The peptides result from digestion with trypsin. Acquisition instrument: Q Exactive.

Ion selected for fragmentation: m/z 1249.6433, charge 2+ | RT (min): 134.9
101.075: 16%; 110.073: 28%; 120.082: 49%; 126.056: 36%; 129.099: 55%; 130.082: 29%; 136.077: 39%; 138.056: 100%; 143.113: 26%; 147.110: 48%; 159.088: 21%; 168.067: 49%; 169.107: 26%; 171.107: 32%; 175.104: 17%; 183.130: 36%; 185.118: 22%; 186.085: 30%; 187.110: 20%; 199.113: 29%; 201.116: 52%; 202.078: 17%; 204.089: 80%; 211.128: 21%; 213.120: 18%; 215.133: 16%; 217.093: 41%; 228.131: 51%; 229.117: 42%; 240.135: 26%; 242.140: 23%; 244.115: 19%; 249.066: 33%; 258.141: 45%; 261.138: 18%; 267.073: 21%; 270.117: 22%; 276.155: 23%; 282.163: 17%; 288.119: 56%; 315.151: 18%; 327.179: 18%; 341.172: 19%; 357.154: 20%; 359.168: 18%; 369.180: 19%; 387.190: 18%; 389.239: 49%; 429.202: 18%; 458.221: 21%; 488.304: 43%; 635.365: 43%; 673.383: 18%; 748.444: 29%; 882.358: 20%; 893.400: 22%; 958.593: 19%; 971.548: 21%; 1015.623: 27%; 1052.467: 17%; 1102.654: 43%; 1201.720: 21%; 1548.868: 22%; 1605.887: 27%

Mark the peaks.
y1 at 147.110, y2 at 276.155, y3 at 389.239, y4 at 488.304, y5 at 635.365, y8 at 958.593, y9 at 1015.623, y10 at 1102.654, y11 at 1201.720, y14 at 1548.868, y15 at 1605.887, b3 at 258.141, b4 at 387.190, b5 at 458.221, b9 at 893.400, b3-H2O at 240.135, b4-H2O at 369.180, internal SEA at 288.119, imm(F) at 120.082, imm(Y) at 136.077

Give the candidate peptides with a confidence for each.
* AVSEASSNFGPSYVSGPILFVLEK (very high)

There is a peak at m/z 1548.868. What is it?
m/z 1548.868 corresponds to y14, i.e. the last 14 residues (PSYVSGPILFVLEK), charge 1+.